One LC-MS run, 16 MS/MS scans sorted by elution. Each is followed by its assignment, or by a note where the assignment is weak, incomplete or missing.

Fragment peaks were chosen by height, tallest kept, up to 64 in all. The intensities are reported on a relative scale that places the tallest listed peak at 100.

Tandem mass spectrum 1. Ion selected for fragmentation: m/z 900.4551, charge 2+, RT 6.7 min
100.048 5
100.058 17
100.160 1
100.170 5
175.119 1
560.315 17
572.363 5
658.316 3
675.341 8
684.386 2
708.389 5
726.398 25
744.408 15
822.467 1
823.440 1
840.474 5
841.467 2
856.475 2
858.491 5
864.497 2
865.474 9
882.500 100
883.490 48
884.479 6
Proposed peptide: not identified

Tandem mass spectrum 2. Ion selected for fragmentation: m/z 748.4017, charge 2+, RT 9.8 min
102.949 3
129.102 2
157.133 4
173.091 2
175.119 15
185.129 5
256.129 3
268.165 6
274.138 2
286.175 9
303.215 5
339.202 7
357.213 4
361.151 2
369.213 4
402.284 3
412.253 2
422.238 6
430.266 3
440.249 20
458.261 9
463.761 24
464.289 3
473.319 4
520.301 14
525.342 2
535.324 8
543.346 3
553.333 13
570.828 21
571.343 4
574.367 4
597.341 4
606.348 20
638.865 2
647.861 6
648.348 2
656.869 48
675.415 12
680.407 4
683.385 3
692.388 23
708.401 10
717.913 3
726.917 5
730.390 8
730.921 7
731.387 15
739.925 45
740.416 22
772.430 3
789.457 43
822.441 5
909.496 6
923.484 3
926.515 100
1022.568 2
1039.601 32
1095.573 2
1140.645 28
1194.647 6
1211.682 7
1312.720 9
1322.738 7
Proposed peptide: none found
Seems to contain ions of: LATATIHNTTAVKR [z=2] - 175.12 -> y_1, 185.13 -> b_2, 286.18 -> b_3, 303.22 -> y_2, 357.21 -> b_4, 402.28 -> y_3, 458.26 -> b_5, 473.32 -> y_4, 571.34 -> b_6, 574.37 -> y_5, 675.42 -> y_6, 708.40 -> b_7, 789.46 -> y_7, 822.44 -> b_8, 926.52 -> y_8, 1039.60 -> y_9, 1095.57 -> b_11, 1140.65 -> y_10, 1194.65 -> b_12, 1211.68 -> y_11, 1322.74 -> b_13

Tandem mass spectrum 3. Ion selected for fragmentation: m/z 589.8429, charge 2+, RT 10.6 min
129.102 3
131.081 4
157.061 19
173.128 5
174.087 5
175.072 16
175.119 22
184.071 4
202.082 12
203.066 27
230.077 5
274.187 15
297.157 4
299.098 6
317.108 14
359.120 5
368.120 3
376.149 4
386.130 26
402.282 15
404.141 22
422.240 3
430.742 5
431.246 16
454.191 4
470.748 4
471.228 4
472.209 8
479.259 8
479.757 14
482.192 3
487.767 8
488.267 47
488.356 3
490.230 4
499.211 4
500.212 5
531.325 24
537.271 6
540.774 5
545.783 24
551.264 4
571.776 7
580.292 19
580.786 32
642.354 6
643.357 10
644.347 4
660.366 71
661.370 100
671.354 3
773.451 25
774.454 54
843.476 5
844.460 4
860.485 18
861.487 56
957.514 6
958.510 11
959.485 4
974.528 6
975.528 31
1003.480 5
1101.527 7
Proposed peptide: unknown
Seems to contain ions of: SDNSIEEKVR [z=2] - 175.12 -> y_1, 203.07 -> b_2, 274.19 -> y_2, 317.11 -> b_3, 402.28 -> y_3, 404.14 -> b_4, 531.33 -> y_4, 660.37 -> y_5, 773.45 -> y_6, 860.49 -> y_7, 974.53 -> y_8

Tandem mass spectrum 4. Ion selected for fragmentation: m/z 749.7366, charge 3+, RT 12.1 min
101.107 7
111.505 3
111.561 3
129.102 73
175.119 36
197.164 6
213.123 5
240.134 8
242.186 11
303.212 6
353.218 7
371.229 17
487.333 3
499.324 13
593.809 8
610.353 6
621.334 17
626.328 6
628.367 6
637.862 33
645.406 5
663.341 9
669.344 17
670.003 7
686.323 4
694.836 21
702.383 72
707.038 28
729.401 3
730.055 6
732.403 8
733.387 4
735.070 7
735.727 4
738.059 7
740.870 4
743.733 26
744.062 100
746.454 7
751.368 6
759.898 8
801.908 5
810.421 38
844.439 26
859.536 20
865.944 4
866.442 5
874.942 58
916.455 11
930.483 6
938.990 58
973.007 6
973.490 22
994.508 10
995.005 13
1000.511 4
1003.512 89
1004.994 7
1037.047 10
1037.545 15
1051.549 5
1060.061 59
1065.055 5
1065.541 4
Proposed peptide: no reliable match

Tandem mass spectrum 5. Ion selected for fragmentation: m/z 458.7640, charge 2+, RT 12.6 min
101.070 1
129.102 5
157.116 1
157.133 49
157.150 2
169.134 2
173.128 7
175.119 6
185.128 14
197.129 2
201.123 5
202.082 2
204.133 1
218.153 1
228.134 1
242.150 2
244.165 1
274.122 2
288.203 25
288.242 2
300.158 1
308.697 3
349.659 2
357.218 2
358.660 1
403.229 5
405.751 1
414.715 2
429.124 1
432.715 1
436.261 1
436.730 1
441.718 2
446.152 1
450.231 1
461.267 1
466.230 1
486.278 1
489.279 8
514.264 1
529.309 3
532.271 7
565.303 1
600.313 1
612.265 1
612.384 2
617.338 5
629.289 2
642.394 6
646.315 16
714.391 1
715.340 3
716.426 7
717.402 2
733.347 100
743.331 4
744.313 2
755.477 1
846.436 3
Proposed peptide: SIVQGAVSR (confidence 60%)
Peak identities: 101.07 -> immonium Q, 173.13 -> a_2, 175.12 -> y_1, 201.12 -> b_2, 489.28 -> y_5, 600.31 -> y_6-NH3, 617.34 -> y_6
Looks chimeric with: ALSNEDLR [z=2] - 185.13 -> b_2, 288.20 -> y_2, 403.23 -> y_3, 532.27 -> y_4, 646.32 -> y_5, 733.35 -> y_6, 846.44 -> y_7

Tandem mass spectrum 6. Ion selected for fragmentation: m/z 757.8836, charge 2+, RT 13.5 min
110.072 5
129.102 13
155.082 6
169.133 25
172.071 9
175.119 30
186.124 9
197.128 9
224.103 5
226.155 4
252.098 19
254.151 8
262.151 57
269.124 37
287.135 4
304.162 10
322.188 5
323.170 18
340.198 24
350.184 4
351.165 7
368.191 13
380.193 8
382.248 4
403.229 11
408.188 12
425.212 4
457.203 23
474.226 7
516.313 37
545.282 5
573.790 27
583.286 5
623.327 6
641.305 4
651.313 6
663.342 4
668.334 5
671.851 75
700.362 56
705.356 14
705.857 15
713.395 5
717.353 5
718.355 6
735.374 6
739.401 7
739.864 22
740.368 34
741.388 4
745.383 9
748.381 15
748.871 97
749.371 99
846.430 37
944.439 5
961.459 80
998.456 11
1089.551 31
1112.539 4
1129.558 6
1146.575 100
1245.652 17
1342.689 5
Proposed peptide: NGPVGKDTNDLVER via the M+1 peak (confidence 90%)
Peak identities: 155.08 -> internal GP, 169.13 -> internal PV-CO, 172.07 -> b_2, 175.12 -> y_1, 186.12 -> internal GK, 197.13 -> internal PV, 252.10 -> b_3-NH3, 254.15 -> internal GPV, 269.12 -> b_3, 287.14 -> y_2-NH3, 304.16 -> y_2, 340.20 -> a_4, 350.18 -> b_4-H2O, 351.17 -> b_4-NH3, 368.19 -> b_4, 382.25 -> internal PVGK, 403.23 -> y_3, 408.19 -> b_5-NH3, 425.21 -> b_5, 516.31 -> y_4, 545.28 -> y_9++, 573.79 -> y_10++, 623.33 -> y_11++, 651.31 -> b_7-NH3, 663.34 -> y_12-NH3++, 668.33 -> b_7, 671.85 -> y_12++, 700.36 -> y_13++, 745.38 -> y_6, 748.38 -> precursor-H2O++, 748.87 -> precursor-NH3++, 749.37 -> precursor-NH3++ M+1, 846.43 -> y_7, 944.44 -> y_8-NH3, 961.46 -> y_8, 998.46 -> b_10, 1089.55 -> y_9, 1146.58 -> y_10, 1245.65 -> y_11, 1342.69 -> y_12

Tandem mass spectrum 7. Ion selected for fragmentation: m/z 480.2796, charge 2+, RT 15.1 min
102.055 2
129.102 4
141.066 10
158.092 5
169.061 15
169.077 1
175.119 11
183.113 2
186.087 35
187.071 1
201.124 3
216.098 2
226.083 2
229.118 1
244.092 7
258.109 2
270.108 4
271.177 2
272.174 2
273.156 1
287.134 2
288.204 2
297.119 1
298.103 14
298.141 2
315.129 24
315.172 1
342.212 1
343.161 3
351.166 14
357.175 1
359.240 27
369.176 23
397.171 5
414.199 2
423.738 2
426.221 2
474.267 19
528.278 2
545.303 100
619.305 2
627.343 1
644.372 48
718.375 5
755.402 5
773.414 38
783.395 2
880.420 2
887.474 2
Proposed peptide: TLTEINLR (confidence 40%)
Peak identities: 102.06 -> immonium E, 158.09 -> y_1-NH3, 175.12 -> y_1, 271.18 -> y_2-NH3, 288.20 -> y_2, 627.34 -> y_5-NH3, 644.37 -> y_5
Looks chimeric with: ANEVADAIR [z=2] - 186.09 -> b_2, 315.13 -> b_3, 359.24 -> y_3, 414.20 -> b_4, 474.27 -> y_4, 545.30 -> y_5, 773.41 -> y_7

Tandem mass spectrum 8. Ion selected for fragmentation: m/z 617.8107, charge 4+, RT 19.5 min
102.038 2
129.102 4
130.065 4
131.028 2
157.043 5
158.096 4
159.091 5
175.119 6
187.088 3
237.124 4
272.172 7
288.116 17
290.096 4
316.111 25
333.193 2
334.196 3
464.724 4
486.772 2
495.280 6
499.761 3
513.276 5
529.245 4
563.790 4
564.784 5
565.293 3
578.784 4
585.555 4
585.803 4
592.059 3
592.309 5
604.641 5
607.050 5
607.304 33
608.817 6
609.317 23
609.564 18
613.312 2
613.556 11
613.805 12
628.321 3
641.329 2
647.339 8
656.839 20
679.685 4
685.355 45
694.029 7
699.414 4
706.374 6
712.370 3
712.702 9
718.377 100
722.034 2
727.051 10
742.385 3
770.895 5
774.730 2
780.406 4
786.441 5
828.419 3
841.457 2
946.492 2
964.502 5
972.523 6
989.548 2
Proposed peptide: no reliable match

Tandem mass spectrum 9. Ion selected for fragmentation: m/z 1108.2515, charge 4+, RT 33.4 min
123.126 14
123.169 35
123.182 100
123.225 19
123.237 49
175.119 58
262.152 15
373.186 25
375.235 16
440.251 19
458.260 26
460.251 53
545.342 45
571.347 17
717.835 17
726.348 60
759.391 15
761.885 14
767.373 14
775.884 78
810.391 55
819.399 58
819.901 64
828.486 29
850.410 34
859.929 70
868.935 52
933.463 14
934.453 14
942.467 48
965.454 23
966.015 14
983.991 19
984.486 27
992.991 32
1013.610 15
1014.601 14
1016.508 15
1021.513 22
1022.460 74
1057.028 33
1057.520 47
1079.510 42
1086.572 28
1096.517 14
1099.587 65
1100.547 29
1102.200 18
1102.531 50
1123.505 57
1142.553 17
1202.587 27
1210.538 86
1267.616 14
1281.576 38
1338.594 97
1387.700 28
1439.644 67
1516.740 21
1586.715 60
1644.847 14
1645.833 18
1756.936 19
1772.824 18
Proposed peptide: not identified
Seems to contain ions of: IAEAEHEKGNPFQVSVFTGASTGDSCDGILSR [z=3] - 175.12 -> y_1, 262.15 -> y_2, 375.24 -> y_3, 545.34 -> y_5, 850.41 -> y_8, 1022.46 -> y_10, 1079.51 -> b_10, 1123.51 -> y_11, 1210.54 -> y_12, 1281.58 -> y_13, 1338.59 -> y_14, 1439.64 -> y_15, 1586.72 -> y_16

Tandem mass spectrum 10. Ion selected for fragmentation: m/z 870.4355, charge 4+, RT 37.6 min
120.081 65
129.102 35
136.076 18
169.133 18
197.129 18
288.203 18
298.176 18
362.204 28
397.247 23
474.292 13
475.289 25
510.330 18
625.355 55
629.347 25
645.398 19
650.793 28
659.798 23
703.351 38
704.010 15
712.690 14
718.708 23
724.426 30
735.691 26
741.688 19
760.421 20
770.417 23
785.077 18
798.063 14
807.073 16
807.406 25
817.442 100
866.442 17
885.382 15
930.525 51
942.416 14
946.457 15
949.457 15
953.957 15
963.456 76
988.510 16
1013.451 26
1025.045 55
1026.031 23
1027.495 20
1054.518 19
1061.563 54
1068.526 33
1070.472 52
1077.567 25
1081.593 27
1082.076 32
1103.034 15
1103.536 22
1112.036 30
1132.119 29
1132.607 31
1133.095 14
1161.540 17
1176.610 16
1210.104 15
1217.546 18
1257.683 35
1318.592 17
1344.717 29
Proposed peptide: no reliable match
Seems to contain ions of: YFRDAMTGAGFTIGGKDHPISPVMLGDAVLSQK [z=4] - 362.20 -> y_3, 475.29 -> y_4, 645.40 -> y_6, 760.42 -> y_7, 817.44 -> y_8, 930.53 -> y_9, 942.42 -> b_8, 1013.45 -> b_9, 1061.56 -> y_10, 1070.47 -> b_10, 1217.55 -> b_11, 1257.68 -> y_12, 1318.59 -> b_12, 1344.72 -> y_13

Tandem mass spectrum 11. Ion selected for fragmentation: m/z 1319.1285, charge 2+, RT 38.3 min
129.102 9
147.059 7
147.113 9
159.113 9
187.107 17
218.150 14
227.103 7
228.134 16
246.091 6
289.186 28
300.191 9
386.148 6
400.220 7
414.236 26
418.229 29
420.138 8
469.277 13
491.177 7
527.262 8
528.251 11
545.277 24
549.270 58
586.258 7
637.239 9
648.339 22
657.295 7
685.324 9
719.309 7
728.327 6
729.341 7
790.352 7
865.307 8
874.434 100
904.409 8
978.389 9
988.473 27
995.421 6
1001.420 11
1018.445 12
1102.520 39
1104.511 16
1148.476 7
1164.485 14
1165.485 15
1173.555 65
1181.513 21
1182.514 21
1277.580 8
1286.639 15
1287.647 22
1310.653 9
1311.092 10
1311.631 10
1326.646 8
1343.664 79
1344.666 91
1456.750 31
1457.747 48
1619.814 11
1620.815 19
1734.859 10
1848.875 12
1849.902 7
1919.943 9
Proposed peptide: none found

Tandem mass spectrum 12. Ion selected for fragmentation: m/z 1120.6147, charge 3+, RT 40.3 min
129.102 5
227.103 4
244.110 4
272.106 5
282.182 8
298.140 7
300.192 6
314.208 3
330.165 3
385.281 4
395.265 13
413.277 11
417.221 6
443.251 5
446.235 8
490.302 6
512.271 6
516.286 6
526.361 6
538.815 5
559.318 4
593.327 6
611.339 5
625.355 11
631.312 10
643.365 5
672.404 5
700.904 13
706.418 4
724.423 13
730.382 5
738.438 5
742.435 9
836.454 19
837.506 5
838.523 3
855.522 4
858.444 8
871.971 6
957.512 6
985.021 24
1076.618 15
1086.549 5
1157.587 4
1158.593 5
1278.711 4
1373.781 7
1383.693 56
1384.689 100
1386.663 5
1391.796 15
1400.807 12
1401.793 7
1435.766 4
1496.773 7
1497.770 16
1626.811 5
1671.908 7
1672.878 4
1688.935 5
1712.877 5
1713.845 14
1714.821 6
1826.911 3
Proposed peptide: AITLVESNAAKDQEASRALISKLLPHSGNAVR (confidence 60%)
Peak identities: 516.29 -> y_5, 985.02 -> b_19++, 1278.71 -> y_12, 1373.78 -> y_13-H2O, 1391.80 -> y_13
Looks chimeric with: LVSIISELPEAEVQVDVNQR [z=2] - 300.19 -> b_3, 413.28 -> b_4, 417.22 -> y_3, 526.36 -> b_5, 631.31 -> y_5, 730.38 -> y_6, 742.44 -> b_7, 855.52 -> b_8, 858.44 -> y_7, 957.51 -> y_8, 1086.55 -> y_9, 1157.59 -> y_10, 1383.69 -> y_12, 1496.77 -> y_13

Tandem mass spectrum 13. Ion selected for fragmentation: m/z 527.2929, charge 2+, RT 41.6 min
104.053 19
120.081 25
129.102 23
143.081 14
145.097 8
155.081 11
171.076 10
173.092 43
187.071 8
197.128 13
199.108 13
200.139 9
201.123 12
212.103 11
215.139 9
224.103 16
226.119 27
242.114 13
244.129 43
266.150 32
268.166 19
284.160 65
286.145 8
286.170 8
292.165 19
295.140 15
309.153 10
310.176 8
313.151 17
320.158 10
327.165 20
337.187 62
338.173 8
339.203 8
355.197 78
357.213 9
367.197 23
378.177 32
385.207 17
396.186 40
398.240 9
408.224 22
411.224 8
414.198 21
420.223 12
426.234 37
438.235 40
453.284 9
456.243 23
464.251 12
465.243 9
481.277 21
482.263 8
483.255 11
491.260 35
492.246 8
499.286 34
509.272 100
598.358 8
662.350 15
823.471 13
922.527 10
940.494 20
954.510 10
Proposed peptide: unassigned

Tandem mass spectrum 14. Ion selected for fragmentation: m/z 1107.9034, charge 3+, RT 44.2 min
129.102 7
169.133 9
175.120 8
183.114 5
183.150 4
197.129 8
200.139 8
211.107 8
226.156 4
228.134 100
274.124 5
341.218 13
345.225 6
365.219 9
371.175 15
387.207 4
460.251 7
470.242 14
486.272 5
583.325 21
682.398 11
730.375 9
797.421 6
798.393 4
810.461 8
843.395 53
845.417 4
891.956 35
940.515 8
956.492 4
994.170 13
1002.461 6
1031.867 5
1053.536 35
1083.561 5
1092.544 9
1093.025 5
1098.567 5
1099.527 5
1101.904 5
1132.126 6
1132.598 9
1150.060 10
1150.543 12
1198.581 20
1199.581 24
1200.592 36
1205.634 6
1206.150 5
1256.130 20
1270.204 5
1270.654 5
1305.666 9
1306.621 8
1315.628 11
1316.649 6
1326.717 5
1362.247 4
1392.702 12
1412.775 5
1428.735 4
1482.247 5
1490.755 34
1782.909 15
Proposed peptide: unidentified

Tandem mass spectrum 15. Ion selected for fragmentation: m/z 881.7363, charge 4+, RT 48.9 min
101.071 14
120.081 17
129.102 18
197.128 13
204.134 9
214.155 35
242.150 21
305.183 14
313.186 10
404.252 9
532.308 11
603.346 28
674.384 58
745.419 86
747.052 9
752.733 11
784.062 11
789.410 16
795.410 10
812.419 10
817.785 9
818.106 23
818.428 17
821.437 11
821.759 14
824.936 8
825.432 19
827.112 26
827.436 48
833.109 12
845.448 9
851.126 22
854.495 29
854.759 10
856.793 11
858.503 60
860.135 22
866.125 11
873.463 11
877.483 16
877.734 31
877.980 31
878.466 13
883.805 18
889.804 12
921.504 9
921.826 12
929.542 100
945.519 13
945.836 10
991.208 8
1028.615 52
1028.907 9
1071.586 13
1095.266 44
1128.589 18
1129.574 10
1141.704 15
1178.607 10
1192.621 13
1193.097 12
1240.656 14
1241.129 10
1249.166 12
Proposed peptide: no peptide assigned

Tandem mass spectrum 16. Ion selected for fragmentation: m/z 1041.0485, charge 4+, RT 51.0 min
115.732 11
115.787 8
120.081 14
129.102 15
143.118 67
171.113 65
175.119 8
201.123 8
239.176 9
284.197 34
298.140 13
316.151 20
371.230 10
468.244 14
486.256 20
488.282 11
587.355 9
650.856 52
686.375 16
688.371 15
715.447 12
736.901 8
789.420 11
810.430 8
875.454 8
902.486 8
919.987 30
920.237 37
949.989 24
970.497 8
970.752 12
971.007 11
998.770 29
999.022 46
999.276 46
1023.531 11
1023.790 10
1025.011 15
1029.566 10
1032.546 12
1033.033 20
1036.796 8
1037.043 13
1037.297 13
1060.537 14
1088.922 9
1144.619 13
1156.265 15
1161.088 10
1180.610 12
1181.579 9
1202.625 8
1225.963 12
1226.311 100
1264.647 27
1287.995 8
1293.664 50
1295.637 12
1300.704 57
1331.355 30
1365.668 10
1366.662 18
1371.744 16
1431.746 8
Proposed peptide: not identified

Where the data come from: Biological source: Akkermansia muciniphila ATCC BAA-835. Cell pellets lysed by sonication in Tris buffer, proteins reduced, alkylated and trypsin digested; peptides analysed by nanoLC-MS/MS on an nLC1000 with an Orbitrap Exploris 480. Recorded for this sample: strain: MucT (ATCC BAA-835); material: cells; medium: basal medium; treatment: vehicle control; time: 21 h. The protein sample was treated with trypsin for digestion. Acquisition: HCD on Orbitrap Exploris 480.